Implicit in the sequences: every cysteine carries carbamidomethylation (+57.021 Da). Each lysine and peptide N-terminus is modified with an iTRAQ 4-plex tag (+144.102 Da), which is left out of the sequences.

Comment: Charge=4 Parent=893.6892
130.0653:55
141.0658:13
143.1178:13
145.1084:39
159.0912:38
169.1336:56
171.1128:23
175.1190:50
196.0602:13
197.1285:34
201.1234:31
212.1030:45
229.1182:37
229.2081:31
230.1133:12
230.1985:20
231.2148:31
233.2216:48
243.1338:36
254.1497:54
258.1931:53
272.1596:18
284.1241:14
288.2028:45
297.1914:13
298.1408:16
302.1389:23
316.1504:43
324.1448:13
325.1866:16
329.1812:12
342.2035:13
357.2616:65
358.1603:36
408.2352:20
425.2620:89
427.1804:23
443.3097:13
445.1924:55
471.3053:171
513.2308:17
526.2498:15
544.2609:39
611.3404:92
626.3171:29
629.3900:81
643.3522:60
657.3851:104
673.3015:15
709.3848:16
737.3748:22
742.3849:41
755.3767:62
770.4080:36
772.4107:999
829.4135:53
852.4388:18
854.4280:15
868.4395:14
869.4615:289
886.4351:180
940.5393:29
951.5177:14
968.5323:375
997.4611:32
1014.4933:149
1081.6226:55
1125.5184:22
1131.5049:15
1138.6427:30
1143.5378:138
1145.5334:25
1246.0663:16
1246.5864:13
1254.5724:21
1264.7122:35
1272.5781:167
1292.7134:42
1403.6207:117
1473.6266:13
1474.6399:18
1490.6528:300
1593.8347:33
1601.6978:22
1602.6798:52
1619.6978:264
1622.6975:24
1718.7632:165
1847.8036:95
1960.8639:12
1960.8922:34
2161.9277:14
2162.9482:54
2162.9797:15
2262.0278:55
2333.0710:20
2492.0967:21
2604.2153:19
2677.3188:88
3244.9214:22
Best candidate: LVNWDPVLGTAVSDLEVESMEEQGSMWHIR
Reliability: high
Also possible: -
Modified residues: only the fixed ones | Precursor error: +0.9 ppm | Share of listed intensity explained: 86% | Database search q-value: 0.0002 | Source protein: Valine--tRNA ligase (valS, Q5F5W0) | Protein positions: 171-200 | Organism: Neisseria gonorrhoeae | Order taken from the database: S13-D14
Assignments: internal LG-CO = 143.1178 | whole tag = 145.1084 | imm. W = 159.0912 | internal PV-CO = 169.1336 | internal LG = 171.1128 | y1 = 175.1190 | internal PV = 197.1285 | internal DL-CO = 201.1234 | internal GTA-H2O = 212.1030 | internal DL = 229.1182 | internal GTA = 230.1133 | a1 = 230.1985 | internal LE = 243.1338 | internal LGT-H2O = 254.1497 | b1 = 258.1931 | internal LGT = 272.1596 | y2 = 288.2028 | internal SDL-H2O = 298.1408 | internal SDL = 316.1504 | internal WH = 324.1448 | internal GTAV = 329.1812 | internal LEV = 342.2035 | b2 = 357.2616 | internal DLE = 358.1603 | y3-NH3 = 408.2352 | y3 = 425.2620 | a3 = 443.3097 | internal SDLE = 445.1924 | b3 = 471.3053 | y4 = 611.3404 | a4 = 629.3900 | b4 = 657.3851 | y5 = 742.3849 | b5 = 772.4107 | y6 = 829.4135 | b6-NH3 = 852.4388 | b6 = 869.4615 | y7 = 886.4351 | a7 = 940.5393 | b7 = 968.5323 | y8-NH3 = 997.4611 | y8 = 1014.4933 | b8 = 1081.6226 | y9-H2O = 1125.5184 | y19 2+ = 1131.5049 | b9 = 1138.6427 | y9 = 1143.5378 | y22 2+ = 1246.0663 | y10-H2O = 1254.5724 | y10 = 1272.5781 | b11-H2O = 1292.7134 | y11 = 1403.6207 | y12-NH3 = 1473.6266 | y12-NH3 isotope = 1474.6399 | y12 = 1490.6528 | b14-H2O = 1593.8347 | y13-H2O = 1601.6978 | y13-NH3 = 1602.6798 | y13 = 1619.6978 | y14 = 1718.7632 | y15 = 1847.8036 | y16 = 1960.8922 | y18 = 2162.9482 | y19 = 2262.0278 | y20 = 2333.0710 | y23 = 2604.2153

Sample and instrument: The sample was sourced from Neisseria gonorrhoeae. The peptides result from digestion with trypsin. Instrument of acquisition: Q Exactive.